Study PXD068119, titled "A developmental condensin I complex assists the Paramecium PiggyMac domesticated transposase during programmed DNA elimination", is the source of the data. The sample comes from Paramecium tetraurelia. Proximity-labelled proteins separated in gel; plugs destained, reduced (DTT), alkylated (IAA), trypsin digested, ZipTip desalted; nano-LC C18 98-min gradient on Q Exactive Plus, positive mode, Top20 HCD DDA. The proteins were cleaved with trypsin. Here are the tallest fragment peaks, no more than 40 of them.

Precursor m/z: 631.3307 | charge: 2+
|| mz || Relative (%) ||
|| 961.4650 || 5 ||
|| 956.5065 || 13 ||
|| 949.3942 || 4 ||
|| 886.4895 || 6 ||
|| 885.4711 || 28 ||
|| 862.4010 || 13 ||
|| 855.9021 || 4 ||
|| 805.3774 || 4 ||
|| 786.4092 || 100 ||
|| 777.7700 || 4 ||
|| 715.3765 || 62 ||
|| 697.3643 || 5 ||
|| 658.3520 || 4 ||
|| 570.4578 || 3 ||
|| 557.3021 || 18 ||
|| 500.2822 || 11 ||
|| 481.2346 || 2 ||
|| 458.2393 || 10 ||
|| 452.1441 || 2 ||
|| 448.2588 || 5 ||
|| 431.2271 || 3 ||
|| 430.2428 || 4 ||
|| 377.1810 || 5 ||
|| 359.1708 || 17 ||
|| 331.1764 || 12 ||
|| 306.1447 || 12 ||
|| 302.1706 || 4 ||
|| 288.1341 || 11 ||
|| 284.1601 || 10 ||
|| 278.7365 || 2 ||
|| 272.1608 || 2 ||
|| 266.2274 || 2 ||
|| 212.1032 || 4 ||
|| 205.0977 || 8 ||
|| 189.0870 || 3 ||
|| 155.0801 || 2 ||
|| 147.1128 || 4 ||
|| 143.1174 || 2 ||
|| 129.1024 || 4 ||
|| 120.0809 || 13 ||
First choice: FGTAVAGTGPQQK
Chance of being right: 99%
Modifications: none
Mass error: +0.5 ppm
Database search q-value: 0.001
Protein: Uncharacterized protein (GSPATT00000830001, A0CK01)
Order taken from the database: F1-G2, P10-Q12
Ion assignments:
120.0809 imm F
129.1024 y1-18
147.1128 y1
155.0801 int. GP
205.0977 b2
272.1608 int. TAV
288.1341 b3-18
306.1447 b3
359.1708 b4-18
377.1810 b4
458.2393 b5-18
500.2822 y4
557.3021 y5
658.3520 y6
697.3643 y7-18
715.3765 y7
786.4092 y8
885.4711 y9
956.5065 y10